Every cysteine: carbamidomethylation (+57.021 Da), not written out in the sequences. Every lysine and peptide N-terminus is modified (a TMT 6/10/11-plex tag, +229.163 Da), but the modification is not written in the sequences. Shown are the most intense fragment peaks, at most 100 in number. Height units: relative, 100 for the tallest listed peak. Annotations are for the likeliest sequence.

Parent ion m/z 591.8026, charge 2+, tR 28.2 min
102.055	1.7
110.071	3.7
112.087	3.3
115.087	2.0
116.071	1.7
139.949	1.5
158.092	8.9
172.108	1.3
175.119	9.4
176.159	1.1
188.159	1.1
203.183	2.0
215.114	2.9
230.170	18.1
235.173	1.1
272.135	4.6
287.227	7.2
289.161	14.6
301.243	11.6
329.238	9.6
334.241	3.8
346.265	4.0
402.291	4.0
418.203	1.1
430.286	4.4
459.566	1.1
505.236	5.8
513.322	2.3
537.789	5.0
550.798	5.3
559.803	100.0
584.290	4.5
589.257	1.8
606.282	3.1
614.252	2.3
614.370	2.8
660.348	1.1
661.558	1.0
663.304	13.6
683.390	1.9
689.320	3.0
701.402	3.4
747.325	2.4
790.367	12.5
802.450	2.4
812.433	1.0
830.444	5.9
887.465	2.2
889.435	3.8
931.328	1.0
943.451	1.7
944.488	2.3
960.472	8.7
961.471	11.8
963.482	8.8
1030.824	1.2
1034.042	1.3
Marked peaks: 175.12 is y1 +R | 289.16 is y3 +GG | 418.20 is y4 +E | 505.24 is y5 +S | 606.28 is y6 +T | 329.24 is b1 +V | 430.29 is b2 +T | 158.09 is y1-NH3 | 215.11 is y2-NH3 | 272.14 is y3-NH3 | 589.26 is y6-NH3 | 689.32 is y7-CH4SO | 790.37 is y8-CH4SO | 513.32 is b3-CH4SO | 614.37 is b4-CH4SO | 701.40 is b5-CH4SO | 830.44 is b6-CH4SO | 887.47 is b7-CH4SO | 944.49 is b8-CH4SO | 301.24 is a1 | 402.29 is a2 | 559.80 is p-CH4SO²⁺ | 102.06 is immonium E | 112.09 is immonium R-NH3 | 230.17 is intact tag
Matches:
#1 VTM(ox)TSEGGR [0.99]
Modifications: oxidation on M3
Precursor error: -0.6 ppm
Intensity explained: 68%
Taxon: Mus musculus
Precursor neutral mass: 1181.591 Da
Stretches of unproven order: none

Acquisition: The analysed material came from Mus musculus. Recorded for this sample: material: primary lung fibroblasts; tmt channels: control, hypoosmotic, hyperosmotic, low temperature, high temperature (duplicates) mixed in one run. The protease used was trypsin. The measurements used Q Exactive as the mass spectrometer and HCD for fragmentation.